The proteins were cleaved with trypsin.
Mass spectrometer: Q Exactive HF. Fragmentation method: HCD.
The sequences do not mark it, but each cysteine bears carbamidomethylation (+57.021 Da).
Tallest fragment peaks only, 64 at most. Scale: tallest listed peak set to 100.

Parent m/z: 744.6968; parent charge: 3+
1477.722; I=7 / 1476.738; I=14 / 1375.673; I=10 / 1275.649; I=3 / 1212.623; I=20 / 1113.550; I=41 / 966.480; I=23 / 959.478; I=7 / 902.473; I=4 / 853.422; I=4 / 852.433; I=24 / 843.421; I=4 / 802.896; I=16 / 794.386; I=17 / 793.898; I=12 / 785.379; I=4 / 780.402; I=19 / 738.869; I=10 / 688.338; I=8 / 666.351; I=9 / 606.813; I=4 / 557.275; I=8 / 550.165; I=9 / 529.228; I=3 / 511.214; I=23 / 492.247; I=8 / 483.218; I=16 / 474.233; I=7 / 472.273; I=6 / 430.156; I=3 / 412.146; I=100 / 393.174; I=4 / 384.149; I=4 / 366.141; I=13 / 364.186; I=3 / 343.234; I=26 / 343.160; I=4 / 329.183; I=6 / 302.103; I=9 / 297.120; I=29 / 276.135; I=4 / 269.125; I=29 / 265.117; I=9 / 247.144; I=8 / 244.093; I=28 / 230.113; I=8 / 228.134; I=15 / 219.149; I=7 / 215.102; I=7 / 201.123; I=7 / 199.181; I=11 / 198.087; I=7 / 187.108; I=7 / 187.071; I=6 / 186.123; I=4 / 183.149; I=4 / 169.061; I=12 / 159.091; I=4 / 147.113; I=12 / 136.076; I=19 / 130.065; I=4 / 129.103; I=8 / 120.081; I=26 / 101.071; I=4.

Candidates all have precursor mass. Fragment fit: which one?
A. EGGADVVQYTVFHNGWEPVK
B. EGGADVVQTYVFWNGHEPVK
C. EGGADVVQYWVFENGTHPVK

B fits best. b and y ions that find a matching peak: 17 for A, 21 for B and 11 for C.

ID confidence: very high, 99%
Labelled peaks: 147.113 y1, 343.234 y3, 472.273 y4, 666.351 y6, 780.402 y7, 966.480 y8, 1113.550 y9, 557.275 y9++, 1212.623 y10, 606.813 y10++, 1375.673 y11, 688.338 y11++, 1476.738 y12, 738.869 y12++, 802.896 y13++, 852.433 y14++, 959.478 y16++, 187.071 b2, 244.093 b3, 430.156 b5, 529.228 b6, 129.103 y1-H2O, 793.898 y13-H2O++, 794.386 y13-NH3++, 843.421 y14-H2O++, 169.061 b2-H2O, 297.120 b4-H2O, 412.146 b5-H2O, 511.214 b6-H2O, 187.108 int. DV-CO, 215.102 int. DV, 219.149 int. VF-CO, 228.134 int. VQ, 230.113 int. QT, 247.144 int. VF, 265.117 int. TY, 329.183 int. VQT, 343.160 int. GADV, 364.186 int. TYV, 492.247 int. VQTY, 101.071 imm. Q, 120.081 imm. F, 136.076 imm. Y, 159.091 imm. W